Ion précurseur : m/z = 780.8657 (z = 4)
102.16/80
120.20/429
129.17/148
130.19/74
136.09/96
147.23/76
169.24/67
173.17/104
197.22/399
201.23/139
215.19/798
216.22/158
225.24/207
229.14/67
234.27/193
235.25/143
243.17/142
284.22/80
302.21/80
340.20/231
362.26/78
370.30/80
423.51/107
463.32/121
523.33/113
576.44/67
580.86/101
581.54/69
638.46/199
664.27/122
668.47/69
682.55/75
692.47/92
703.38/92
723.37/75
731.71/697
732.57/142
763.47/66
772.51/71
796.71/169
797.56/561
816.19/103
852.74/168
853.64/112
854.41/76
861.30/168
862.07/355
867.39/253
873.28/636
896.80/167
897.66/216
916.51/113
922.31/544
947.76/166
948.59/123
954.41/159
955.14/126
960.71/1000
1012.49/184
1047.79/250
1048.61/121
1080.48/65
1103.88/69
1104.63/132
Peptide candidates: {"EIDFGNTHLAETAEMGEDEADRILTQSK": "confident, 99%"}
Elemental formula: C130H206N36O51S | Precursor error: -0.5 ppm | Explained intensity: 45% | Bond coverage: 17 of 27 | Neutral mass: 3119.434 Da | Stretches of unproven order: E1-I2, D3-H8, A10-E11, G16-E17, E19-A20, R22-I23
Assigned peaks: y8 = 960.71 | a2 = 215.19 | y13²⁺ = 731.71 | immonium F = 120.20 | y19²⁺ = 1047.79 | b3-H2O = 340.20 | y11²⁺ = 638.46 | y2 = 234.27 | y14²⁺ = 796.71 | y15²⁺ = 861.30 | y16²⁺ = 896.80 | y17²⁺ = 947.76 | y1-H2O = 129.17 | b2 = 243.17 | y4 = 463.32 | y7²⁺ = 423.51 | y10²⁺ = 580.86 | a1 = 102.16 | y3 = 362.26 | y1 = 147.23 | y20²⁺ = 1103.88 | y5 = 576.44 | b10-H2O = 1080.48

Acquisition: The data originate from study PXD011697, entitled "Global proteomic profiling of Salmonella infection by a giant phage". Organism of origin: Salmonella phage SPN3US. Proteins were digested with trypsin. The spectra were recorded on Orbitrap Fusion Lumos. MS2 resolution: low (0.5 m/z tolerance).